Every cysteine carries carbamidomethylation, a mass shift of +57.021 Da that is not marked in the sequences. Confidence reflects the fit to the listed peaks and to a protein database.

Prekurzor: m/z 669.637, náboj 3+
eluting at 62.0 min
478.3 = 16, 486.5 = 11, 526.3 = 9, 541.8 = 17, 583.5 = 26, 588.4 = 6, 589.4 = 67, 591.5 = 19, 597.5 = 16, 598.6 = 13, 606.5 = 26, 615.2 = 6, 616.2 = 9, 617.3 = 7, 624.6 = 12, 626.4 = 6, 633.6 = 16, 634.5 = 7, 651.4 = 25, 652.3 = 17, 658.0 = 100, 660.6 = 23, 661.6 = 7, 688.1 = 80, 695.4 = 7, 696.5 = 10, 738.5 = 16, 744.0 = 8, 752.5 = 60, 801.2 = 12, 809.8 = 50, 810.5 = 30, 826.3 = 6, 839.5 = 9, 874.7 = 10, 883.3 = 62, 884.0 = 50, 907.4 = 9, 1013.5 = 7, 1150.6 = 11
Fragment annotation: 478.3 = y_3 +CHR[Label:13C(6)] | 591.5 = y_4 +L | 738.5 = y_5 +F | 839.5 = y_6 +T | 541.8 = y_8^2 +NE | 606.5 = y_9^2 +E | 688.1 = y_10^2 +Y | 752.5 = y_11^2 +E | 809.8 = y_12^2 +D | 883.3 = y_13^2 +F | 589.4 = y_13^3 | 597.5 = y_9-H2O^2 | 801.2 = y_12-H2O^2 | 874.7 = y_13-H2O^2 | 615.2 = b_5-H2O | 907.4 = b_7-H2O | 1150.6 = b_9-H2O | 626.4 = b_10-H2O^2
Peptide matches:
  QIFDEYENETFLCHR[Label:13C(6)] 0.99
Calculated monoisotopic mass: 2005.8936 Da | Share of listed intensity explained: 55% | Bond coverage: 10 of 14 | Protein: MOB-like protein phocein (Mob4, Q6PEB6) | Protein positions: 176-190 | Protein's organism: Mus musculus | Measured neutral mass: 2005.889 Da | Residues whose order the peaks leave open: Q1-I2, N8-E9, C13-R15

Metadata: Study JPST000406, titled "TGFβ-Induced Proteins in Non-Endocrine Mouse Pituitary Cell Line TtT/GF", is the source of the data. Sample origin: Mus musculus. Sample conditions: strain: TtT/GF; material: cultured cells; silac mix: vehicle (light) and SB431542 TGFβ receptor I inhibitor (heavy); fraction: fraction 4. Peptides were produced with trypsin as the protease. Instrument | LTQ Orbitrap. The fragment scans are low resolution (about ±0.5 m/z).